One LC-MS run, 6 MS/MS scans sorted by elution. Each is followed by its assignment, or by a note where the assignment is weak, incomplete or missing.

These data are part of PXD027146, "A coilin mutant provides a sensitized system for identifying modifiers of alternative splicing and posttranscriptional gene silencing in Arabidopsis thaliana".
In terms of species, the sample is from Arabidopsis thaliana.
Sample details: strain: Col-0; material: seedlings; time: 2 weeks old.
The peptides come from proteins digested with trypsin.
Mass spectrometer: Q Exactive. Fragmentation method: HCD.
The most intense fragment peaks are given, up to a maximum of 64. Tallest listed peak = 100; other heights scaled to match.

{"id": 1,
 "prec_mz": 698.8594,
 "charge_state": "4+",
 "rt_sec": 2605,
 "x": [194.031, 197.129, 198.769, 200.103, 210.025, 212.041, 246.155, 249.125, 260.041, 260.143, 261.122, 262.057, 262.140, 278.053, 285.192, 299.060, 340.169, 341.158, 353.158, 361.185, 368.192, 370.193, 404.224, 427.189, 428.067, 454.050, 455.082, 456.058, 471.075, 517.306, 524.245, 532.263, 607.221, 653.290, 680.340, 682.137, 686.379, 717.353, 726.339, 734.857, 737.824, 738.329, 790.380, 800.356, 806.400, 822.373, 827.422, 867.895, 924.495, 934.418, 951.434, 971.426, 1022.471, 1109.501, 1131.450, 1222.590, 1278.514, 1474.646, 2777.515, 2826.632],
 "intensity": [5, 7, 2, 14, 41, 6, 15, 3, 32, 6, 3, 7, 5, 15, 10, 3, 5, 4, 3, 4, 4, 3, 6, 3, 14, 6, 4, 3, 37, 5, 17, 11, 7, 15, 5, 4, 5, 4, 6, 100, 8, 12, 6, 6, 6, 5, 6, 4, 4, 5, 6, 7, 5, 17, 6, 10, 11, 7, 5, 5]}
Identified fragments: 200.10 is b3, 827.42 is y22^3+, 934.42 is y8-17, 951.43 is y8, 1022.47 is y9, 1109.50 is y10, 1222.59 is y11
Proposed peptide: AAGLPSAC[Carbamidomethyl]KVNIPYKISASTNC[Carbamidomethyl]NTVR (60%)

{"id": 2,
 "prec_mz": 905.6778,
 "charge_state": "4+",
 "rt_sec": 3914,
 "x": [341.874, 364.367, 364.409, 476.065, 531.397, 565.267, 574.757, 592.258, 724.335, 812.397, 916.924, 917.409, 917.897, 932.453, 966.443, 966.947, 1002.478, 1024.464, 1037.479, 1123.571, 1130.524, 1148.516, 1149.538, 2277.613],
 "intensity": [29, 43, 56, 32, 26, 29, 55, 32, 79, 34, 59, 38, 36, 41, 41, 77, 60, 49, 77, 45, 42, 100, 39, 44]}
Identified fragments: 565.27 is y5, 574.76 is b10^2+, 724.34 is b13^2+, 916.92 is y18^2+, 932.45 is b8, 966.44 is y19^2+, 966.95 is y19^2+ M+1, 1024.46 is y10, 1037.48 is y21^2+, 1123.57 is y11, 1130.52 is b10-18, 1148.52 is b10
Proposed peptide: LMSKEVEDSELADVAAVSAGNNHEVGSMIAEAMSK (90%)
Elemental formula: C149H247N41O57S3
Theoretical neutral mass: 3618.6852 Da
Intensity explained: 60%
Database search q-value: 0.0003

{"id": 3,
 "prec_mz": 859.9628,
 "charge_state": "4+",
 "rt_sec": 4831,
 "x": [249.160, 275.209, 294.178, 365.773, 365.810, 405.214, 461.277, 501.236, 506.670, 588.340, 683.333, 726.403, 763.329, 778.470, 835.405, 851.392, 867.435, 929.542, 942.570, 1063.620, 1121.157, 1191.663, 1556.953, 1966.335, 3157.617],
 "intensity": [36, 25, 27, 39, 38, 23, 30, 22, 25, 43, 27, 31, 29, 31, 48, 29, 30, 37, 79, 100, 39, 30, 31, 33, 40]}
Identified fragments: 249.16 is a2, 275.21 is y2, 405.21 is b3, 461.28 is y4, 778.47 is y15^2+, 867.44 is b7, 942.57 is y19^2+, 1063.62 is y22^2+
Proposed peptide: LYQVEYAMEAIGNAGSAIGILSKDGVVLIGEKK (60%)

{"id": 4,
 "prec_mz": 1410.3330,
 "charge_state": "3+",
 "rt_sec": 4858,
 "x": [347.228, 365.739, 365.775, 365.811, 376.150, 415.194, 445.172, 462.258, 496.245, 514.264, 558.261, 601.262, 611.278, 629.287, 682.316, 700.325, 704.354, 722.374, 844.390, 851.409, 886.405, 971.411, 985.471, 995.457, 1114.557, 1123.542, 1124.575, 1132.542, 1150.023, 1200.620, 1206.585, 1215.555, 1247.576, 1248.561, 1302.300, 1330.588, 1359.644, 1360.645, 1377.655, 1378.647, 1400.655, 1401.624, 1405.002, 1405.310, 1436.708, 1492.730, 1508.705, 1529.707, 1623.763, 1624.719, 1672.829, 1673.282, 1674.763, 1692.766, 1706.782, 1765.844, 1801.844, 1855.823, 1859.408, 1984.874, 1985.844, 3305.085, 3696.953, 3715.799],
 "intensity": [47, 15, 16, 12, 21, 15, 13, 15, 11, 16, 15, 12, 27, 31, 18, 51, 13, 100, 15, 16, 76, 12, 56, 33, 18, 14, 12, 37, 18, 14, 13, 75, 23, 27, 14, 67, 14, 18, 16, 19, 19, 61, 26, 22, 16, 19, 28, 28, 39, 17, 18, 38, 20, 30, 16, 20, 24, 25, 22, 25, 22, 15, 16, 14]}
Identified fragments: 347.23 is y3, 376.15 is internal PYD, 462.26 is y4, 496.25 is b6-18, 514.26 is b6, 558.26 is b11-17^2+, 611.28 is b7-18, 629.29 is b7, 682.32 is b8-18, 700.33 is b8, 704.35 is y6-18, 722.37 is y6, 844.39 is b16-18^2+, 851.41 is y7, 886.41 is b9, 985.47 is b10, 995.46 is y9, 1114.56 is b21-18^2+, 1123.54 is b21^2+, 1132.54 is b11, 1215.56 is y11, 1247.58 is b12, 1360.65 is b13, 1377.66 is y24^2+, 1400.66 is y13, 1674.76 is y15-17, 1801.84 is b17-17, 3715.80 is y32
Proposed peptide: VGGDGKDAWVFDIDETLLSNIEYYKANGYGSEPYDSIK (90%)
Elemental formula: C191H278N44O65
Theoretical neutral mass: 4227.9801 Da
Intensity explained: 51%
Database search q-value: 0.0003

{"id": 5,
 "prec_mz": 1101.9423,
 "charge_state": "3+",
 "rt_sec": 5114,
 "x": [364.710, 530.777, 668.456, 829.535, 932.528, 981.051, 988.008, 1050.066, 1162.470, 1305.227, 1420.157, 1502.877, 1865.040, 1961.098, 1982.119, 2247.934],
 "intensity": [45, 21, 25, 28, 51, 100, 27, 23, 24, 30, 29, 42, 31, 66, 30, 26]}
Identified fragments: 829.54 is y7, 932.53 is y16^2+, 981.05 is y17^2+, 1305.23 is y23^2+, 1961.10 is y17
Proposed peptide: NADPLLAALIDVHPPPTFESFKTPFLALIR (60%)

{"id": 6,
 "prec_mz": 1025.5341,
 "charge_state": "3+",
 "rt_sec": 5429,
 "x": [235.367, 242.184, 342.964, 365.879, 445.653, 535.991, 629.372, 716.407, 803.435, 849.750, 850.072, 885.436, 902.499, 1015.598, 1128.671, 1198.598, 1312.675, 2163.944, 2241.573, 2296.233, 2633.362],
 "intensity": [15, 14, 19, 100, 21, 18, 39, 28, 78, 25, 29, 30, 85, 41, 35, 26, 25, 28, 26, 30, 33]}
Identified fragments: 629.37 is y7, 716.41 is y8, 803.44 is y9, 885.44 is b8, 902.50 is y10, 1015.60 is y11, 1128.67 is y12, 1198.60 is b11, 1312.68 is b12
Proposed peptide: LGALC[Carbamidomethyl]EQLAELNSDGFEVILVSSGAVGLGR (45%) or LGAIC[Carbamidomethyl]EQLAELNSDGFEVILVSSGAVGLGR (45%)
Leucine and isoleucine cannot be told apart here.